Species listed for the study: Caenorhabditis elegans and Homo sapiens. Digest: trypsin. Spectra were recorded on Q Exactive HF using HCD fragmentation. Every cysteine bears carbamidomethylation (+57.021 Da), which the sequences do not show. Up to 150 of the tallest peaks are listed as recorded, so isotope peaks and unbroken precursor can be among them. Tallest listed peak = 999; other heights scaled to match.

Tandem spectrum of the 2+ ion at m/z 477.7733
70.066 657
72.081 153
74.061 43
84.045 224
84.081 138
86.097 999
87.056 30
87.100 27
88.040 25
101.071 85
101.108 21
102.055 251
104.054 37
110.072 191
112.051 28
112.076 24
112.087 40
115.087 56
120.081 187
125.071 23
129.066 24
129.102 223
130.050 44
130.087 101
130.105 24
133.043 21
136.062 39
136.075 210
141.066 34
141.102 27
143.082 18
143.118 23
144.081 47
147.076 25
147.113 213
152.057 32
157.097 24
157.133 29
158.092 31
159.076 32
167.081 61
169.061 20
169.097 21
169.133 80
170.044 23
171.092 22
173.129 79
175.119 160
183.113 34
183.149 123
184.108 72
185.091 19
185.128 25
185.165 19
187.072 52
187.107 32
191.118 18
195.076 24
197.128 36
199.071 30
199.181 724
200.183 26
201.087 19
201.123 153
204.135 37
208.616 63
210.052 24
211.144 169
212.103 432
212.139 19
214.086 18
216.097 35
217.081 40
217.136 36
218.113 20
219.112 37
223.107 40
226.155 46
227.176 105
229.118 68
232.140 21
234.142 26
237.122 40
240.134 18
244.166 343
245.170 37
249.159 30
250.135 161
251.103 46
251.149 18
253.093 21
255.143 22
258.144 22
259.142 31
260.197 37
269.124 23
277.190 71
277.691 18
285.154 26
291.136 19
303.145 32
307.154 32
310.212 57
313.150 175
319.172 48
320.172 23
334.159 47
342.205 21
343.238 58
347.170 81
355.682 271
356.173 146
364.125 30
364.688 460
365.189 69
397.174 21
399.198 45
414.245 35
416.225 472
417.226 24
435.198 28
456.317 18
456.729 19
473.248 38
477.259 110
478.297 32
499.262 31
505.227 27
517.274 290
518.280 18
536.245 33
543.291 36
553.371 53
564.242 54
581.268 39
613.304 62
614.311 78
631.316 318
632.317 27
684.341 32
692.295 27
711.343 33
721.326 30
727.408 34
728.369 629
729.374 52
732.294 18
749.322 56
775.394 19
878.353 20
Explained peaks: 86.097 (imm. L/I) | 199.181 (a2) | 70.066 (imm. P) | 728.369 (y7) | 416.225 (y4) | 364.688 (y7++) | 212.103 (int. PN) | 631.316 (y6) | 517.274 (y5) | 355.682 (y7-H2O++) | 313.150 (int. PNT) | 211.144 (int. IP) | 250.135 (y5-H2O++) | 175.119 (y1) | 356.173 (y7-NH3++) | 183.149 (int. IP-CO) | 227.176 (b2) | 184.108 (int. PN-CO) | 365.189 (y7++ isotope) | 208.616 (y4++) | 613.304 (y6-H2O) | 167.081 (int. PS-H2O) | 729.374 (y7 isotope) | 319.172 (y3) | 399.198 (y4-NH3) | 74.061 (imm. T) | 112.087 (imm. R-NH3) | 216.097 (int. NT) | 711.343 (y7-NH3) | 307.154 (y6-H2O++) | 499.262 (y5-H2O) | 158.092 (y1-NH3) | 259.142 (y5++) | 87.056 (imm. N) | 87.100 (imm. L/I isotope) | 632.317 (y6 isotope) | 200.183 (a2 isotope) | 157.097 (int. PS-CO) | 417.226 (y4 isotope) | 232.140 (y2) | 185.091 (int. PS) | 518.280 (y5 isotope)
Hits:
1. LIPNTPSGR - near certain
PTMs: none; Chemical formula: C41H71N13O13; Theoretical neutral mass: 953.5294 Da; Precursor mass error: +2.7 ppm; Intensity explained: 56%; Measured neutral mass: 953.532 Da; Order taken from the database: none
Further peaks fit a co-eluting peptide: YRDEQGEPIVPK (3+), giving 147.113 (y1) | 244.166 (y2) | 320.172 (b2) | 435.198 (b3) | 456.317 (y4) | 553.371 (y5) | 564.242 (b4) | 749.322 (b6)